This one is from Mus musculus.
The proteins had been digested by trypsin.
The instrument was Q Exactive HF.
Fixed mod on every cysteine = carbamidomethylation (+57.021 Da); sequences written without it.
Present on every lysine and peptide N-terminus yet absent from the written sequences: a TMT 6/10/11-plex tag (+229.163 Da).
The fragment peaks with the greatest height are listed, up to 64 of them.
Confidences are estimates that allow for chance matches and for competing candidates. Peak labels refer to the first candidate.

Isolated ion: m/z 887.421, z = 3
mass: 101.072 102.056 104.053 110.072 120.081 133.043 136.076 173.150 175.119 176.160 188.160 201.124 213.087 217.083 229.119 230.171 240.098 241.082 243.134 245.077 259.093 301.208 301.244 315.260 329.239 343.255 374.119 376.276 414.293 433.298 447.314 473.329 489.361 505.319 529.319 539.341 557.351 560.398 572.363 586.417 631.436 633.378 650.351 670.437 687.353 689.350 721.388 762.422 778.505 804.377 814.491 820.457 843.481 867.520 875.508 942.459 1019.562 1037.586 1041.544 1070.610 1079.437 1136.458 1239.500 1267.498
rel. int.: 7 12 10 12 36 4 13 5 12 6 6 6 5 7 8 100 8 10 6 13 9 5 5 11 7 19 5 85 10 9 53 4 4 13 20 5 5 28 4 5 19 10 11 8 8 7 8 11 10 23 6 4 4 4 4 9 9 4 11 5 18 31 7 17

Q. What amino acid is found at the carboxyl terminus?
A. The residue is lysine (K).

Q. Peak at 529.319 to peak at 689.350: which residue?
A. A residue mass of 160.031, that of cysteine (C) with carbamidomethylation, matches the observed gap of 160.031.

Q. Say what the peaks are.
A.
m/z 376.276: y1
m/z 447.314: y2
m/z 560.398: y3
m/z 631.436: y4
m/z 778.505: y5
m/z 343.255: b1
m/z 414.293: b2
m/z 529.319: b3
m/z 689.350: b4
m/z 804.377: b5
m/z 1079.437: b7
m/z 1136.458: b8
m/z 1267.498: b9
m/z 1019.562: y7-NH3
m/z 315.260: a1
m/z 1239.500: a9
m/z 201.124: int. LD-CO
m/z 217.083: int. DE-CO
m/z 229.119: int. LD
m/z 241.082: int. EE-H2O
m/z 245.077: int. DE
m/z 259.093: int. EE
m/z 374.119: int. DEE
m/z 102.056: imm(E)
m/z 104.053: imm(M)
m/z 120.081: imm(F)
m/z 133.043: imm(C(cam))
m/z 230.171: intact tag

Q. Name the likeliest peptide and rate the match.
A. LADCDCDGMLDEEEFALAK, confident

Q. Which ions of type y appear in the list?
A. y1, y2, y3, y4 and y5.